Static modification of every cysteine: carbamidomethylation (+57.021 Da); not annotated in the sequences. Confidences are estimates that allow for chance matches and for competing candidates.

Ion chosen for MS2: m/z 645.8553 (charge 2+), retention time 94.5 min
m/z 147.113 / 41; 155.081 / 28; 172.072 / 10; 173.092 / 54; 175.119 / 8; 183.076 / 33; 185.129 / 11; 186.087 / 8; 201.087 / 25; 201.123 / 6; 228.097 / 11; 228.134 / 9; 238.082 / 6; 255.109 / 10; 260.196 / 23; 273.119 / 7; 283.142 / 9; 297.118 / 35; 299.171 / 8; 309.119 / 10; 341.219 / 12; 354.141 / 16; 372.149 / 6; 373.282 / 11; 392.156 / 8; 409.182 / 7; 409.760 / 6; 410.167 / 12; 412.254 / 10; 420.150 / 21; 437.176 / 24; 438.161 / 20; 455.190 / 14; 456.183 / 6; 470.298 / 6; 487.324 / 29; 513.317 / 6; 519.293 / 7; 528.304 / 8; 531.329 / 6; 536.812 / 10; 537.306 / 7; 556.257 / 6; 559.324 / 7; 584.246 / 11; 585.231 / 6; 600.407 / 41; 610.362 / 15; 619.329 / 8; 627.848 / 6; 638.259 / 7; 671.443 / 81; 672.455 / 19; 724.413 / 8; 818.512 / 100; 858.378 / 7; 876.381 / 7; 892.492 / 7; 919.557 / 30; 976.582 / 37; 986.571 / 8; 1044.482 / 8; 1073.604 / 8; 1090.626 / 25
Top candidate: EANGTFALNLLK
Confidence: 99%
Modifications: none
Calculated monoisotopic mass: 1289.6980 Da
Error: -1.5 ppm
Bonds covered: 10 of 11
Precursor neutral mass: 1289.696 Da
Stretches of unproven order: E1-A2
Matched peaks:
m/z 147.113 / 41 y1; 155.081 / 28 n/a; 172.072 / 10 int(NG); 173.092 / 54 a2; 175.119 / 8 n/a; 183.076 / 33 b2-H2O; 185.129 / 11 int(AL); 186.087 / 8 int(AN); 201.087 / 25 b2; 201.123 / 6 n/a; 228.097 / 11 n/a; 228.134 / 9 int(LN); 238.082 / 6 n/a; 255.109 / 10 int(NGT-H2O); 260.196 / 23 y2; 273.119 / 7 int(NGT); 283.142 / 9 n/a; 297.118 / 35 b3-H2O; 299.171 / 8 int(ALN); 309.119 / 10 n/a; 341.219 / 12 int(LNL); 354.141 / 16 b4-H2O; 372.149 / 6 b4; 373.282 / 11 y3; 392.156 / 8 n/a; 409.182 / 7 n/a; 409.760 / 6 y7^2; 410.167 / 12 n/a; 412.254 / 10 int(ALNL); 420.150 / 21 n/a; 437.176 / 24 n/a; 438.161 / 20 n/a; 455.190 / 14 b5-H2O; 456.183 / 6 n/a; 470.298 / 6 y4-NH3; 487.324 / 29 y4; 513.317 / 6 n/a; 519.293 / 7 n/a; 528.304 / 8 n/a; 531.329 / 6 n/a; 536.812 / 10 y10-H2O^2; 537.306 / 7 y10-NH3^2; 556.257 / 6 n/a; 559.324 / 7 n/a; 584.246 / 11 n/a; 585.231 / 6 n/a; 600.407 / 41 y5; 610.362 / 15 n/a; 619.329 / 8 n/a; 627.848 / 6 n/a; 638.259 / 7 n/a; 671.443 / 81 y6; 672.455 / 19 n/a; 724.413 / 8 n/a; 818.512 / 100 y7; 858.378 / 7 n/a; 876.381 / 7 n/a; 892.492 / 7 n/a; 919.557 / 30 y8; 976.582 / 37 y9; 986.571 / 8 n/a; 1044.482 / 8 n/a; 1073.604 / 8 y10-NH3; 1090.626 / 25 y10

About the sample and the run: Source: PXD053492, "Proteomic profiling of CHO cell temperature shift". Taxon: Cricetulus griseus. Digest: trypsin. Data were collected with HCD fragmentation on Orbitrap Eclipse.